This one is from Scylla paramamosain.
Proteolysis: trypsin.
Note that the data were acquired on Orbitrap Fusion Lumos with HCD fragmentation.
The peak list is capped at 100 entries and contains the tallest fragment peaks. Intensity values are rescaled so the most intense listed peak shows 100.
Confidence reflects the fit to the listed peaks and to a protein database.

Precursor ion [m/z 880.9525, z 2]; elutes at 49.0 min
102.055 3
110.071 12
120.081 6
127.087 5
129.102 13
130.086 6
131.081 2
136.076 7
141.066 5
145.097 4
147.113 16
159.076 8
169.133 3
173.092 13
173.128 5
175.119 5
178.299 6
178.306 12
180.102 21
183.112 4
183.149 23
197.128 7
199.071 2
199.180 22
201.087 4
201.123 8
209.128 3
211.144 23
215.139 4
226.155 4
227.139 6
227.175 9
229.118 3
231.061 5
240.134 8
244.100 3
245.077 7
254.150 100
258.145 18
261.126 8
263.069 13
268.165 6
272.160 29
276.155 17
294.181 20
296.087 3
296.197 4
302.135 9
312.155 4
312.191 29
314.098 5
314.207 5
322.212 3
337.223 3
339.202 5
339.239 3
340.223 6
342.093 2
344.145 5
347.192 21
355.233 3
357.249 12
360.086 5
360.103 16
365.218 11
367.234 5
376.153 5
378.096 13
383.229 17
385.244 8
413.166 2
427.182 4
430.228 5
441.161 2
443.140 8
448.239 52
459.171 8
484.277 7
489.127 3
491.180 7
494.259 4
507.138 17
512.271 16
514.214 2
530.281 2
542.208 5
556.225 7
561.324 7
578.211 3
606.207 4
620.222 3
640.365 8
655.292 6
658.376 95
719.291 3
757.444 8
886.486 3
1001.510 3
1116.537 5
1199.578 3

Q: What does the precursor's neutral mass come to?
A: It comes to 1759.890 Da, via (m/z − 1.00728) × 2.

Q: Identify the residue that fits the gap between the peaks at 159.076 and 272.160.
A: The step is 113.084; leucine or isoleucine (L/I) has residue mass 113.084 and matches it.

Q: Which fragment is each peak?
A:
- imm(E), 102.055
- y1-H2O, 129.102
- y1-NH3, 130.086
- a2, 131.081
- b2-H2O, 141.066
- int. TA-CO, 145.097
- y1, 147.113
- b2, 159.076
- int. VP-CO, 169.133
- int. TA, 173.092
- int. SL-CO, 173.128
- int. SL-H2O, 183.112
- int. PI-CO, 183.149
- int. VP, 197.128
- int. LI-CO, 199.180
- int. AE, 201.087
- int. SL, 201.123
- int. PI, 211.144
- int. IT, 215.139
- int. LI, 227.175
- int. EV, 229.118
- int. DD, 231.061
- int. DE, 245.077
- b3-H2O, 254.150
- y2-H2O, 258.145
- int. LM(+15.99), 261.126
- int. M(+15.99)D, 263.069
- b3, 272.160
- y2, 276.155
- int. PIT-H2O, 294.181
- int. SLI-H2O, 296.197
- int. TAE, 302.135
- int. PIT, 312.191
- int. SLI, 314.207
- int. DDE-H2O, 342.093
- int. DEV, 344.145
- y3, 347.192
- a4, 357.249
- int. DDE, 360.103
- b4-H2O, 367.234
- int. LM(+15.99)D, 376.153
- int. M(+15.99)DD, 378.096
- int. PITA, 383.229
- b4, 385.244
- y4-H2O, 430.228
- y4, 448.239
- int. DDEV, 459.171
- int. LM(+15.99)DD, 491.180
- int. M(+15.99)DDE, 507.138
- int. PITAE, 512.271
- y5, 561.324
- y6-H2O, 640.365
- y6, 658.376
- y7, 757.444
- y8, 886.486
- y9, 1001.510
- y10, 1116.537
- y11-CH4SO, 1199.578

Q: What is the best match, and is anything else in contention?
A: ASLILM(+15.99)DDEVPITAEK (0.99)

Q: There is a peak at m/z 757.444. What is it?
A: That peak, m/z 757.444, is y7: the last 7 residues (VPITAEK), charge 1+.

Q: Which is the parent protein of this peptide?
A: Large ribosomal subunit protein P1 (O3P69_014811, A0AAW0TY79), residues 12 to 27 (other genes whose proteins hold it: 1).